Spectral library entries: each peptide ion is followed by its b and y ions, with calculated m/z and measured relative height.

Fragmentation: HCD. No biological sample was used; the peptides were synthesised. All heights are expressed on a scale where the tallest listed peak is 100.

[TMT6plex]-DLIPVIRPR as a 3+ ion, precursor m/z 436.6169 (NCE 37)
175.119	13	y(1)
271.182	4	y(4)^2
272.172	14	y(2)
345.197	60	b(1)
369.243	45	y(6)^2
425.785	5	y(7)^2
428.273	3	y(3)
458.281	100	b(2)
482.327	7	y(8)^2
518.839	2	b(7)^2
541.357	10	y(4)
567.366	2	b(8)^2
571.365	61	b(3)
640.425	6	y(5)
668.418	2	b(4)
737.478	41	y(6)
767.486	4	b(5)
850.562	2	y(7)

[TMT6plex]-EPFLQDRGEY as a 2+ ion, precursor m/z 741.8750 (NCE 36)
182.081	10	y(1)
359.213	100	b(1)
456.266	9	b(2)
524.246	47	y(4)
558.306	15	b(7)^2
562.772	2	y(9)^2
586.817	3	b(8)^2
603.334	35	b(3)
639.273	6	y(5)
651.338	12	b(9)^2
716.418	26	b(4)
767.332	8	y(6)
844.477	11	b(5)
880.416	10	y(7)
959.504	18	b(6)
1027.484	9	y(8)
1124.537	99	y(9)

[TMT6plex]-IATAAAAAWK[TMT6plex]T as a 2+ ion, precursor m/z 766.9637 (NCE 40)
343.254	100	b(1)
414.291	69	b(2)
477.323	44	y(2)
515.339	56	b(3)
586.376	61	b(4)
657.413	70	b(5)
663.403	35	y(3)
707.435	5	b(10)^2
728.450	60	b(6)
734.440	23	y(4)
799.488	50	b(7)
805.477	18	y(5)
870.525	32	b(8)
876.514	11	y(6)
947.551	9	y(7)
1018.588	8	y(8)
1056.604	4	b(9)
1119.636	5	y(9)
1190.673	7	y(10)

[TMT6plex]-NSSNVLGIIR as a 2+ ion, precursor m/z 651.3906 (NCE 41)
175.119	100	y(1)
288.203	12	y(2)
344.213	28	b(1)
431.245	12	b(2)
458.309	14	y(4)
518.277	10	b(3)
571.393	11	y(5)
632.320	83	b(4)
670.461	9	y(6)
731.389	68	b(5)
784.504	6	y(7)
844.473	23	b(6)
871.536	14	y(8)
901.494	75	b(7)
958.568	24	y(9)
1014.578	7	b(8)
1127.662	13	b(9)

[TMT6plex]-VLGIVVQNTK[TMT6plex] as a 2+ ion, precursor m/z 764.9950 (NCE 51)
329.239	80	b(1)
376.276	15	y(1)
442.323	40	b(2)
477.323	7	y(2)
499.344	100	b(3)
591.366	6	y(3)
612.428	33	b(4)
711.497	10	b(5)
719.425	2	y(4)
810.565	2	b(6)
818.493	2	y(5)

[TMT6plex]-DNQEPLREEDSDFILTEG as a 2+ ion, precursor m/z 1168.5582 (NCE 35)
205.082	2	y(2)
306.130	4	y(3)
345.197	12	b(1)
419.214	1	y(4)
459.240	3	b(2)
587.299	5	b(3)
670.836	4	b(9)^2
716.341	16	b(4)
728.349	35	b(10)^2
771.865	2	b(11)^2
829.379	100	b(12)^2
902.913	52	b(13)^2
926.478	3	b(6)
959.455	33	b(14)^2
1015.997	16	b(15)^2
1066.521	5	b(16)^2
1131.042	3	b(17)^2
1455.691	3	b(10)
1620.775	3	y(14)
1657.750	4	b(12)
1804.819	2	b(13)
1917.903	1	b(14)

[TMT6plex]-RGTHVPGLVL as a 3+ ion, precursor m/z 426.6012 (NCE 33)
132.102	19	y(1)
231.170	6	y(2)
341.203	9	b(4)^2
390.738	33	b(5)^2
439.264	5	b(6)^2
467.775	100	b(7)^2
524.317	64	b(8)^2
573.851	6	b(9)^2
681.399	5	b(4)
780.468	16	b(5)
934.542	2	b(7)
1047.626	1	b(8)

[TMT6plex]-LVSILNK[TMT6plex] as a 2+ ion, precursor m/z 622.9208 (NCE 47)
343.254	100	b(1)
376.276	37	y(1)
442.323	47	b(2)
490.319	27	y(2)
529.355	69	b(3)
603.403	27	y(3)
642.439	20	b(4)
716.487	7	y(4)
755.523	7	b(5)
803.519	14	y(5)
869.566	5	b(6)
902.587	8	y(6)

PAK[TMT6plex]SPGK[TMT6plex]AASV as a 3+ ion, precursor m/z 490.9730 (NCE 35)
169.097	59	b(2)
205.118	30	y(2)
263.681	74	b(3)^2
307.197	80	b(4)^2
429.766	64	y(7)^2
473.282	33	y(8)^2
526.355	43	b(3)
562.863	17	b(7)^2
613.387	55	b(4)
633.900	29	b(9)^2
651.911	67	y(9)^2
687.429	100	y(10)^2
761.472	31	y(6)
858.525	100	y(7)

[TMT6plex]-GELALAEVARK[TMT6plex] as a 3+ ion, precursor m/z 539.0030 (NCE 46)
266.692	1	y(2)^2
287.192	11	b(1)
302.211	2	y(3)^2
351.745	15	y(4)^2
376.276	44	y(1)
416.234	53	b(2)
451.785	2	y(6)^2
508.327	3	y(7)^2
529.318	57	b(3)
532.377	2	y(2)
543.845	4	y(8)^2
600.355	100	b(4)
603.414	3	y(3)
620.367	2	b(10)^2
664.909	2	y(10)^2
702.482	5	y(4)
713.440	45	b(5)
784.477	26	b(6)
831.525	5	y(5)
902.562	12	y(6)
913.519	23	b(7)
1012.588	3	b(8)
1015.646	9	y(7)
1086.683	10	y(8)
1199.767	2	y(9)

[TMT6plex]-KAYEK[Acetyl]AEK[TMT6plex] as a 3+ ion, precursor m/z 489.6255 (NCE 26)
288.681	4	y(3)^2
361.208	3	b(4)^2
373.734	27	y(4)^2
376.276	51	y(1)
429.302	38	b(2)
438.255	6	y(5)^2
446.260	38	b(5)^2
481.779	27	b(6)^2
505.318	100	y(2)
519.787	4	y(6)^2
546.300	3	b(7)^2
576.355	97	y(3)
592.366	33	b(3)
721.408	27	b(4)
746.461	16	y(4)
875.504	3	y(5)
891.514	5	b(5)
962.551	1	b(6)

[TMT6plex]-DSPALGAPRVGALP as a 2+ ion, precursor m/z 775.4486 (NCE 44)
116.071	28	y(1)
229.155	5	y(2)
345.197	100	b(1)
357.213	4	y(4)
432.229	38	b(2)
529.282	5	b(3)
547.811	8	b(9)^2
600.319	39	b(4)
603.354	1	y(13)^2
612.383	5	y(6)
625.856	3	b(11)^2
661.375	6	b(12)^2
709.436	14	y(7)
713.403	19	b(5)
717.917	3	b(13)^2
770.425	41	b(6)
780.473	3	y(8)
837.494	16	y(9)
841.462	42	b(7)
950.578	8	y(10)
1021.615	10	y(11)
1118.668	20	y(12)
1205.700	31	y(13)
1250.705	2	b(11)
1321.743	3	b(12)

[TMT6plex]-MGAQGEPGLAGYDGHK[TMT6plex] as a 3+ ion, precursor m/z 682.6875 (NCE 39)
257.171	18	y(2)^2
285.682	20	y(3)^2
343.195	20	y(4)^2
361.211	7	b(1)
376.276	50	y(1)
418.232	6	b(2)
424.727	7	y(5)^2
453.238	17	y(6)^2
488.756	18	y(7)^2
489.269	28	b(3)
513.335	20	y(2)
545.298	4	y(8)^2
570.356	49	y(3)
573.809	5	y(9)^2
617.328	31	b(4)
622.335	15	y(10)^2
674.349	35	b(5)
685.383	35	y(4)
803.392	100	b(6)
848.446	12	y(5)
900.445	3	b(7)
905.468	30	y(6)
957.466	45	b(8)
976.505	23	y(7)
1070.550	9	b(9)
1141.587	3	b(10)
1146.610	4	y(9)
1198.609	6	b(11)
1243.663	5	y(10)
1476.699	1	b(13)

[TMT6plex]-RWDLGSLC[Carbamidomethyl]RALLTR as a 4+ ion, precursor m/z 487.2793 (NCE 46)
175.119	80	y(1)
193.639	20	b(1)^2
276.167	15	y(2)
286.679	4	b(2)^2
287.190	2	y(5)^2
344.192	100	b(3)^2
365.240	10	y(6)^2
386.271	12	b(1)
389.251	28	y(3)
400.734	4	b(4)^2
429.245	15	b(5)^2
445.255	7	y(7)^2
458.582	13	b(9)^3
458.922	16	y(12)^3
472.761	36	b(6)^2
482.261	4	b(10)^3
501.797	6	y(8)^2
502.335	21	y(4)
519.956	2	b(11)^3
529.303	9	b(7)^2
545.313	7	y(9)^2
572.351	5	b(2)
573.372	38	y(5)
573.824	19	y(10)^2
609.319	7	b(8)^2
630.366	12	y(11)^2
687.369	13	b(9)^2
687.880	4	y(12)^2
780.919	2	y(13)^2
800.462	2	b(4)
857.483	4	b(5)
944.515	13	b(6)
1057.599	4	b(7)